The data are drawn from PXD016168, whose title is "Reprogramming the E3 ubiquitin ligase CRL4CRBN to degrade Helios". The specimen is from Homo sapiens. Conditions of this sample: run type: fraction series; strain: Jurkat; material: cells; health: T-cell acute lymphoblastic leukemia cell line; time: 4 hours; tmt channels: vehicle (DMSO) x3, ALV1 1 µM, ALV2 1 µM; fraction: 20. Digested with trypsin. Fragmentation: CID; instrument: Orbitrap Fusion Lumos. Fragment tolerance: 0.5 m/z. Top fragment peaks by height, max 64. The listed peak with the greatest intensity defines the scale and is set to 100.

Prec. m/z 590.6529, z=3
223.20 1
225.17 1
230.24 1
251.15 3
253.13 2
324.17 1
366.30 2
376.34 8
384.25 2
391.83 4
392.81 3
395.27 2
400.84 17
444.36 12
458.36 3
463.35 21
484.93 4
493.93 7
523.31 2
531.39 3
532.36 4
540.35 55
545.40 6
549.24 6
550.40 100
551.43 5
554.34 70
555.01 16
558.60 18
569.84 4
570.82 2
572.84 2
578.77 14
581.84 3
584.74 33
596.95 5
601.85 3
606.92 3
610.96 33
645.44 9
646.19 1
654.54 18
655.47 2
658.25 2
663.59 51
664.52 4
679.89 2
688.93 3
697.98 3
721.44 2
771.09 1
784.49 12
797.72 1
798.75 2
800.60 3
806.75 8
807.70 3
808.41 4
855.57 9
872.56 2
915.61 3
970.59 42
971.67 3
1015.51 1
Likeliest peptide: [TMT6plex]-VDNPEADHLSSK[TMT6plex]
Estimated confidence: 0.99
Modified residues: a TMT 6/10/11-plex tag on the N-terminus and a TMT 6/10/11-plex tag on K12
Precursor error: +0.4 ppm
Matched intensity: 82%
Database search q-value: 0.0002
Source protein: MAX gene-associated protein (MGA, Q8IWI9)
Order not fixed by the main ion series: V1-D2
Ions assigned: 376.34: y1 | 400.84: y5^2 | 444.36: b2 | 458.36: y6^2 | 463.35: y2 | 493.93: y7^2 | 532.36: y3-H2O | 540.35: b3-H2O | 550.40: y3 | 551.43: y3 13C | 554.34: b8^2 | 558.60: y8^2 | 584.74: prec-H2O^3 | 601.85: b9-H2O^2 | 606.92: y9^2 | 610.96: b9^2 | 645.44: b10-H2O^2 or y4-H2O | 654.54: b10^2 | 663.59: y4 | 664.52: y4 13C | 688.93: b11-H2O^2 | 697.98: b11^2 | 784.49: b5 | 800.60: y5 | 855.57: b6 | 915.61: y6 | 970.59: b7 | 971.67: b7 13C